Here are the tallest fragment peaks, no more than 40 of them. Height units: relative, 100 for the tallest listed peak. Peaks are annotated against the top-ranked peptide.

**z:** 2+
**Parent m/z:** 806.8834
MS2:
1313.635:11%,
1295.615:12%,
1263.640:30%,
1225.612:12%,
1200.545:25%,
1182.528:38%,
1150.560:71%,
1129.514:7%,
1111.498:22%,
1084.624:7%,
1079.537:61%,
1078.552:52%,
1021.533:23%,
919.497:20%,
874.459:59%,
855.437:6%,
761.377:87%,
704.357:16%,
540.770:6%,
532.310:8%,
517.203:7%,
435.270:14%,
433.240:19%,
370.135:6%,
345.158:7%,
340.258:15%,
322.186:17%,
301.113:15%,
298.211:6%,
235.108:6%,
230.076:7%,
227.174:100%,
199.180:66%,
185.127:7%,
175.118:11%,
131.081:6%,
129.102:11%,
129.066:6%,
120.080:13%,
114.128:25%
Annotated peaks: y4 433.240, y5 532.310, y7 704.357, y8 761.377, y9 874.459, y10 1021.533, y11 1078.552, y12 1225.612, b2 129.066, b4 301.113, y1-H2O 129.102, y13-NH3 1295.615, b5-H2O 370.135, b6-H2O 517.203, internal GGD 230.076, immonium F 120.080
Ranked matches:
  AGGDSFGFLGGDVNATK, 0.99
Modified residues: none; Share of listed intensity explained: 38%; Bond coverage: 10 of 16

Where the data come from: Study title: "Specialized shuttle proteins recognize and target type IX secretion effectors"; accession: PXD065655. The sample derives from Flavobacterium johnsoniae. The study asks which PorP/SprF-like shuttle proteins recognize Type B C-terminal domains (CTDs) of type IX secretion substrates in Flavobacterium johnsoniae. Strains producing sfGFP fused to various CTDs, or periplasmic sfGFP as a control, were cross-linked and anti-GFP pull-downs were analysed by label-free quantitative proteomics, with three biological replicates each injected three times. Cells cross-linked with DSSO, lysed in DDM, anti-GFP agarose pull-down, short SDS-PAGE stacking, in-gel trypsin digest; nanoLC C18 50 cm, Q Exactive Plus, data-dependent top-10 HCD, label-free quantification. Digestion enzyme: trypsin. Instrument for these spectra: Q Exactive Plus. Fragments with a clear isotope pattern were recalculated as singly charged ions.